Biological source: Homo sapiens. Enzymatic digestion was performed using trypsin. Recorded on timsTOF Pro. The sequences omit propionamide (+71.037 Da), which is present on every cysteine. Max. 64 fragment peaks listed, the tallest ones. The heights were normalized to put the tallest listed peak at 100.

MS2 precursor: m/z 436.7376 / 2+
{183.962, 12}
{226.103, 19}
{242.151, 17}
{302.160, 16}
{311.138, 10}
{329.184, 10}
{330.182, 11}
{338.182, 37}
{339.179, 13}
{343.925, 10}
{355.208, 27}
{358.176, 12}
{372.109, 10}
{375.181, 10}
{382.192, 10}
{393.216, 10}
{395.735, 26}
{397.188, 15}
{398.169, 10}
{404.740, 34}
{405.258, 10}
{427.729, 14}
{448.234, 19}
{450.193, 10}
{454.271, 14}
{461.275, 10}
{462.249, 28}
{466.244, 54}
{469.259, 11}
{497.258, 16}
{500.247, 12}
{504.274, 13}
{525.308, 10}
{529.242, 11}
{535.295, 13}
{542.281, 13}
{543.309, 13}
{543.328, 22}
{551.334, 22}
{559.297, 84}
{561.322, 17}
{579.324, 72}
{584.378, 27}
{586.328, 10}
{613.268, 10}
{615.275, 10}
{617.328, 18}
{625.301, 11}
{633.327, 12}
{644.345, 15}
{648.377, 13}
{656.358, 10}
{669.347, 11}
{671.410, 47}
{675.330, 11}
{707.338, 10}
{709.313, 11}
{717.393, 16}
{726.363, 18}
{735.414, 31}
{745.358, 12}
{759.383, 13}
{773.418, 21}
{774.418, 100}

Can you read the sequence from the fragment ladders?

The 2+ precursor ion, m/z 436.7376, has neutral mass 871.461 Da.

y ions, from the C-terminus, starting at water plus a proton (19.018):
y(n) 535.295: +516.277 = an unread stretch
y(n) 648.377: +113.082 = L/I
y(n) 735.414: +87.037 = S
From the last y ion to the intact peptide (MH+): 137.05 = H

The b series goes from the N-terminus, and its starting value is a proton (1.007):
b(n) 338.182: +337.175 = an unread stretch
b(n) 466.244: +128.062 = Q
b(n) 579.324: +113.080 = L/I
b(n) 726.363: +147.039 = M(+15.99)
Step from the final b ion to the whole peptide (MH+ - H2O): 128.09 = K

Spectrum assigned to HSIQIM[+15.9949]K (calc. 871.459 Da). The ladders do not distinguish L from I.

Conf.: confident, 99%
Ion assignments: 329.184 int SIQ, 338.182 b3, 404.740 p-CH4SO^2, 427.729 p-H2O^2, 448.234 b4-H2O, 466.244 b4, 535.295 y4, 551.334 a5, 561.322 b5-H2O, 579.324 b5, 584.378 y5-CH4SO, 648.377 y5, 671.410 y6-CH4SO, 717.393 y6-H2O, 726.363 b6, 735.414 y6